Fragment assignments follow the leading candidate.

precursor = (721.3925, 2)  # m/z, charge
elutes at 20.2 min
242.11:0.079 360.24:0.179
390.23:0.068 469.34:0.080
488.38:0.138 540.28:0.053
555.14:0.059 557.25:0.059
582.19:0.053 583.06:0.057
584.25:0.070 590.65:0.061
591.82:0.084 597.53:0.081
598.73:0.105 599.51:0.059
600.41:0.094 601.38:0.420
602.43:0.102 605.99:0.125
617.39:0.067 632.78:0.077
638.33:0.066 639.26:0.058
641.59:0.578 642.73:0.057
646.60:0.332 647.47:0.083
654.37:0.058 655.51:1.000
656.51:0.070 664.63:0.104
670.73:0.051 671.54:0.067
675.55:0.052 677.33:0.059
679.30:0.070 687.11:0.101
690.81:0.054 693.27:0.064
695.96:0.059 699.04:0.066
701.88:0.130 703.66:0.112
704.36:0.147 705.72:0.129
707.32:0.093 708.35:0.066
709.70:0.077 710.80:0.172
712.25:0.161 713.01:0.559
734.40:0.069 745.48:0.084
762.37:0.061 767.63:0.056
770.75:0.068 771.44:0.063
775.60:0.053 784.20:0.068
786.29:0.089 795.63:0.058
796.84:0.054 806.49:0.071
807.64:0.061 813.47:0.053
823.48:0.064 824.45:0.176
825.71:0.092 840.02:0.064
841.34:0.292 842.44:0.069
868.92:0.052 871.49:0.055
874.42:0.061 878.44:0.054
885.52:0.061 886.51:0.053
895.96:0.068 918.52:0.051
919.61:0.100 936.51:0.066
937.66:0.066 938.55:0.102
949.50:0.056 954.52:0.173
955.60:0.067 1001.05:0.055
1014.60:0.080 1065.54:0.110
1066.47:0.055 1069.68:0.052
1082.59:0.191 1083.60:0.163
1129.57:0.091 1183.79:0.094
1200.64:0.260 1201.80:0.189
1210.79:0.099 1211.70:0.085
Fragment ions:
ion	m/z
y3	360.24
y4	488.38
y5	601.38
y7	771.44
y8	885.52
y9	1014.60
y10	1129.57
y11	1200.64
b2	242.11
b5	557.25
b8	841.34
b9	954.52
b10	1082.59
b11	1210.79
b11^2	605.99
b12^2	655.51
b5-17	540.28
b6-17	654.37
b8-18	823.48
b8-17	824.45
b9-18	936.51
b10-17	1065.54
b12-18^2	646.60
a8	813.47
p-18^2	712.25
y5+i	602.43
b8+i	842.44
b9+i	955.60
b10-17+i	1066.47
b10+i	1083.60
y11+i	1201.80
b11+i	1211.70
Match: LQADENGILQKVN
How sure: 99%
Runners-up: none
Molecular formula: C61H104N18O22
Calculated mass: 1440.7573 Da
Error: +9.1 ppm
Bond coverage: 10 of 12
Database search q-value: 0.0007
Observed mass: 1440.770 Da

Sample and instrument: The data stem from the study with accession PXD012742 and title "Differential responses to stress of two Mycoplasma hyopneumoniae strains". Organisms in this study: Mesomycoplasma hyopneumoniae J and Mesomycoplasma hyopneumoniae 7448. The sample: strain: 7448; treatment: control (no stress). Peptides were produced with trypsin as the protease. Spectra were recorded on LTQ Orbitrap Elite using CID fragmentation. Low-resolution MS/MS; allow 0.5 m/z on fragment masses.